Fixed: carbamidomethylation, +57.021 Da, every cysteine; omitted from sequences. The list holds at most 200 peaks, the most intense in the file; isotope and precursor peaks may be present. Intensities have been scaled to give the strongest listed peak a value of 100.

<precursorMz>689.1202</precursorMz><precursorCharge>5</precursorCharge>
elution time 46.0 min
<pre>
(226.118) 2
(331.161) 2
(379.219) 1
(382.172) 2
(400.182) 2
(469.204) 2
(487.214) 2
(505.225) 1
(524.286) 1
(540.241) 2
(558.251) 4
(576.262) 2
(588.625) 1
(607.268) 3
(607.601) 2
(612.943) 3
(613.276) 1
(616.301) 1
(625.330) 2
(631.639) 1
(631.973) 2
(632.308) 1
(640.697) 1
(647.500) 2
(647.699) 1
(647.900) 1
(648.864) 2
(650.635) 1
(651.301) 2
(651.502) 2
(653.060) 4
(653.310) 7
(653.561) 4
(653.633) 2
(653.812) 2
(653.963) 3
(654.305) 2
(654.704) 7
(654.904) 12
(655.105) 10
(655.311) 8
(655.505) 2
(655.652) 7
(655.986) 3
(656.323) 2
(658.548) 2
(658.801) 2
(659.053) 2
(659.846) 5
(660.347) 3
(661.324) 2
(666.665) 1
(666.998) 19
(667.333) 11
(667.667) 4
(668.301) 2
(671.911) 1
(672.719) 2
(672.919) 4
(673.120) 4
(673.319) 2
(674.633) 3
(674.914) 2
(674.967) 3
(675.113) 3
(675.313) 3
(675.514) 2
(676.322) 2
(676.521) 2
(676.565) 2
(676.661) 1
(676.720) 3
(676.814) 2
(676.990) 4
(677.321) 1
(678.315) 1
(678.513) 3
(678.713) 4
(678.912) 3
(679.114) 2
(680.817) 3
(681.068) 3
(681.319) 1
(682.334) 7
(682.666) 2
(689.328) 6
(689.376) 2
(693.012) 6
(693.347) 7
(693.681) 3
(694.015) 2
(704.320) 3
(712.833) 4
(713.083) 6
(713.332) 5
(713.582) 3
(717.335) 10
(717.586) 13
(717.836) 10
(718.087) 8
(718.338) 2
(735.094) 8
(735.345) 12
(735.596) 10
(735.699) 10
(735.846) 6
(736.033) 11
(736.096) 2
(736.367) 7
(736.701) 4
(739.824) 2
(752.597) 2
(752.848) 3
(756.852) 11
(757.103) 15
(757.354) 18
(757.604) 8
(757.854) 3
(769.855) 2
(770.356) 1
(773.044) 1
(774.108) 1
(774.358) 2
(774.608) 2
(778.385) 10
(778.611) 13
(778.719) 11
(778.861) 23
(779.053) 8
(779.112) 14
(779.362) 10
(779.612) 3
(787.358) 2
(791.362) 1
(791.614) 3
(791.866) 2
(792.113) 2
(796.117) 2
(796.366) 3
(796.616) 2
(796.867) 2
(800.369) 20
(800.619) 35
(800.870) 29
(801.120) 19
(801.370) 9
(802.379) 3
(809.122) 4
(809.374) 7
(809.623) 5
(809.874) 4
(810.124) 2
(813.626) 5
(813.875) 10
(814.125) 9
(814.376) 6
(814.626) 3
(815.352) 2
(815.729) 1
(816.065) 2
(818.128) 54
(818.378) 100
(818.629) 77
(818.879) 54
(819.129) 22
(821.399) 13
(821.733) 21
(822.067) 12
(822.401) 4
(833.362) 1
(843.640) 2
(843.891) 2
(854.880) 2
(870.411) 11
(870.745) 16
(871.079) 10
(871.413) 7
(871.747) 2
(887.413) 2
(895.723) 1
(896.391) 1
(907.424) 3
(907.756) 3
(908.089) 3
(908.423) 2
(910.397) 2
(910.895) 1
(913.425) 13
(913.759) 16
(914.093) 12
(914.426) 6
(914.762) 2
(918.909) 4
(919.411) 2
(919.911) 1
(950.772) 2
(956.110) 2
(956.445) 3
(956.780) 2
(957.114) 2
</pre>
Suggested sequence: ATASSSAQEM(+15.99)EQQLAERECPPHTEQRQPTK
Conf.: 90%
Not ruled out: nothing close
PTMs: oxidation on M10
Theoretical neutral mass: 3440.5685 Da
Matched intensity: 25%
Bonds covered: 15 of 29
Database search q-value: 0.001
Stretches of unproven order: A3-S4, L14-A15, R17-C19, P20-E24, Q25-K30
Explained peaks:
m/z 379.22: y6++
m/z 659.85: y11++
m/z 588.63: y14+++
m/z 631.64: y15+++
m/z 693.01: y17+++
m/z 735.70: y18+++
m/z 778.39: y19+++
m/z 821.40: y20+++
m/z 870.41: y21+++
m/z 913.43: y22+++
m/z 956.11: y23+++
m/z 654.70: y28^5
m/z 674.91: y29^5
m/z 331.16: b4
m/z 505.23: b6
m/z 576.26: b7
m/z 704.32: b8
m/z 833.36: b9
m/z 895.72: b24+++
m/z 226.12: b3-H2O
m/z 400.18: b5-H2O
m/z 487.21: b6-H2O
m/z 558.25: b7-H2O
m/z 815.35: b9-H2O
m/z 676.32: a8
m/z 631.97: y15+++ M+1
m/z 632.31: y15+++ M+2
m/z 654.90: y28^5 M+1
m/z 655.11: y28^5 M+2
m/z 655.31: y28^5 M+3
m/z 660.35: y11++ M+1
m/z 675.11: y29^5 M+1
m/z 675.31: y29^5 M+2
m/z 675.51: y29^5 M+3
m/z 693.35: y17+++ M+1
m/z 693.68: y17+++ M+2
m/z 694.02: y17+++ M+3
m/z 736.03: y18+++ M+1
m/z 736.37: y18+++ M+2
m/z 736.70: y18+++ M+3
m/z 778.72: y19+++ M+1
m/z 779.05: y19+++ M+2
m/z 821.73: y20+++ M+1
m/z 822.07: y20+++ M+2
m/z 822.40: y20+++ M+3
m/z 870.75: y21+++ M+1
m/z 871.08: y21+++ M+2
m/z 871.41: y21+++ M+3
m/z 913.76: y22+++ M+1
m/z 914.09: y22+++ M+2
m/z 914.43: y22+++ M+3
m/z 956.45: y23+++ M+1
m/z 956.78: y23+++ M+2
m/z 957.11: y23+++ M+3

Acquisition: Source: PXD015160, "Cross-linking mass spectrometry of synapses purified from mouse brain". This sample is of Mus musculus origin. Experimental condition: material: hippocampal synaptosomes; treatment: DSSO cross-linking. Enzymatic digestion was performed using trypsin. Mass spectrometer: LTQ Orbitrap. Fragmentation method: CID.